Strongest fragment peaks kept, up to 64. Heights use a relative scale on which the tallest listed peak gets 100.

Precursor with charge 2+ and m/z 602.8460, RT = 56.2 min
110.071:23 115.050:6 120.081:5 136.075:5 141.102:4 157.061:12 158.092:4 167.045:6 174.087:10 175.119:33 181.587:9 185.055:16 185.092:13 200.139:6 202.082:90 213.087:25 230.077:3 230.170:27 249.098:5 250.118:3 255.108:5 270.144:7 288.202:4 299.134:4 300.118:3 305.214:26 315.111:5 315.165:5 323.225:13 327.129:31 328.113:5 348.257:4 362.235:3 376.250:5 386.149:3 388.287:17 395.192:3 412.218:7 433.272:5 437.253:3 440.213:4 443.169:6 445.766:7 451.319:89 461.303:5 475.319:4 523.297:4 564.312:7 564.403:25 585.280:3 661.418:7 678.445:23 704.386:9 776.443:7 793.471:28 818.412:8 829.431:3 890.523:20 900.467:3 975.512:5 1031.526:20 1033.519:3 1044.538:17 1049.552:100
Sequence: SNLPDNLK(+304.21)
Certainty: 99%
Modified residues: a TMTpro tag on K8
Monoisotopic mass: 1203.6784 Da
Precursor mass error: -0.8 ppm
Intensity explained: 46%
Bond coverage: 6 of 7
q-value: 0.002
From protein: Cytoplasmic dynein 1 heavy chain 1 (Dync1h1, Q9JHU4)
Residues: 2024-2031
Precursor neutral mass: 1203.677 Da
Fragment ions:
110.071 23 ?
115.050 6 ?
120.081 5 ?
136.075 5 ?
141.102 4 ?
157.061 12 ?
158.092 4 ?
167.045 6 ?
174.087 10 a2
175.119 33 ?
181.587 9 ?
185.055 16 b2-NH3
185.092 13 ?
200.139 6 ?
202.082 90 b2
213.087 25 ?
230.077 3 ?
230.170 27 ?
249.098 5 ?
250.118 3 ?
255.108 5 ?
270.144 7 ?
288.202 4 ?
299.134 4 ?
300.118 3 ?
305.214 26 whole tag
315.111 5 ?
315.165 5 b3
323.225 13 ?
327.129 31 int. PDN
328.113 5 ?
348.257 4 ?
362.235 3 ?
376.250 5 ?
386.149 3 ?
388.287 17 ?
395.192 3 b4-NH3
412.218 7 b4
433.272 5 ?
437.253 3 y5-NH3 2+
440.213 4 int. NLPD
443.169 6 ?
445.766 7 y5 2+
451.319 89 y1
461.303 5 ?
475.319 4 ?
523.297 4 ?
564.312 7 ?
564.403 25 y2
585.280 3 ?
661.418 7 y3-NH3
678.445 23 y3
704.386 9 ?
776.443 7 y4-NH3
793.471 28 y4
818.412 8 ?
829.431 3 ?
890.523 20 y5
900.467 3 ?
975.512 5 ?
1031.526 20 ?
1033.519 3 ?
1044.538 17 ?
1049.552 100 ?

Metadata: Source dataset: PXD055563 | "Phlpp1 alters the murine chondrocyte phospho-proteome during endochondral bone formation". The material is from Mus musculus. Proteins were subjected to digestion with trypsin. Measurements were performed with Orbitrap Fusion Lumos as the instrument.